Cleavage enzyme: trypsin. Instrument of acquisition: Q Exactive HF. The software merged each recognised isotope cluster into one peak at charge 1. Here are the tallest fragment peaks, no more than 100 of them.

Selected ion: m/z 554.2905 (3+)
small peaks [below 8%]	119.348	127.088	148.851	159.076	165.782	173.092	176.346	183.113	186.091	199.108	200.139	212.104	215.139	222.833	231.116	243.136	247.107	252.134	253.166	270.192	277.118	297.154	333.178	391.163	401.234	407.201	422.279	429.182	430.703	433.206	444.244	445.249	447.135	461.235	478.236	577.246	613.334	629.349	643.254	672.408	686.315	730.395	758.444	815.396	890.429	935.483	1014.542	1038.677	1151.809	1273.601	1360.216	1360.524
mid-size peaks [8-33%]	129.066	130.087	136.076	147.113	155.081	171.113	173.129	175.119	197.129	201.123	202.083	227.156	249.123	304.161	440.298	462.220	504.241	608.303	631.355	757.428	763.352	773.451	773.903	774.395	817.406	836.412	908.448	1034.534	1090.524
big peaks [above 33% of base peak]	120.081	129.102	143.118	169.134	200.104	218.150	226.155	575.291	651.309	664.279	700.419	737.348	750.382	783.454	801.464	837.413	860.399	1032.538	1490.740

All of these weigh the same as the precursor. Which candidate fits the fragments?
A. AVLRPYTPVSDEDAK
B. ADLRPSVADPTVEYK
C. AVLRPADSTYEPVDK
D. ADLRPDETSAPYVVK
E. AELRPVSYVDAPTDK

Answer: A
How many b and y ions match? 15 for A, 1 for B, 4 for C, 2 for D and 2 for E.

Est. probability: 0.99
Peak annotations: y1-H2O (129.102), y1-NH3 (130.087), Imm-Y (136.076), a2 (143.118), y1 (147.113), b2 (171.113), y2-H2O (200.139), y2-NH3 (201.123), y2 (218.150), y3 (333.178), b7++ (401.234), y8++ (430.703), b4 (440.298), internal SDED (447.135), y4 (462.220), y5 (577.246), internal PVSDED (643.254), y6 (664.279), b6 (700.419), y7 (763.352), b7-H2O (783.454), b7 (801.464), y8 (860.399), y13 (1490.740)